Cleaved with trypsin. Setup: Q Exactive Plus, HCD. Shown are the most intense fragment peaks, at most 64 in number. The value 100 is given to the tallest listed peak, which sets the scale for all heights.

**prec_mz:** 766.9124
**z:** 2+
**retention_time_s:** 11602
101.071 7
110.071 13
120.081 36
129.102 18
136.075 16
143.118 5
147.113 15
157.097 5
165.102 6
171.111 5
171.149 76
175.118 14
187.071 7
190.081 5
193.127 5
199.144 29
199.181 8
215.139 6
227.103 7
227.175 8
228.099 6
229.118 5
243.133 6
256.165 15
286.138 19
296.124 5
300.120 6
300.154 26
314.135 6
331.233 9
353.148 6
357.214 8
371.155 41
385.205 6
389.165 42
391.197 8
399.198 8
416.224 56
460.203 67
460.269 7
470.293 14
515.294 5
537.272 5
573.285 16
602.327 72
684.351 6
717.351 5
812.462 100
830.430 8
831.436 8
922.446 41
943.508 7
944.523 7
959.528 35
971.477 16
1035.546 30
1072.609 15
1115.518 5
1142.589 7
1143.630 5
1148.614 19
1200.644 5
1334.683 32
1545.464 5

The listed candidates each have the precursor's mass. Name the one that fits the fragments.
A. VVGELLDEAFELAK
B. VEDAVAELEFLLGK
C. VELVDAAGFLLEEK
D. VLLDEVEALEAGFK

Option A. Matches (b and y ions) = 10 for A, 2 for B, 2 for C and 1 for D.

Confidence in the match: confident, 99%
Assignments:
immonium F: 120.081
y1-H2O: 129.102
y1: 147.113
a2: 171.149
b2: 199.144
b3: 256.165
internal VGE: 286.138
internal GEL: 300.154
y3: 331.233
a4: 357.214
b4: 385.205
y4: 460.269
y8: 922.446
y9: 1035.546
y10: 1148.614
y12: 1334.683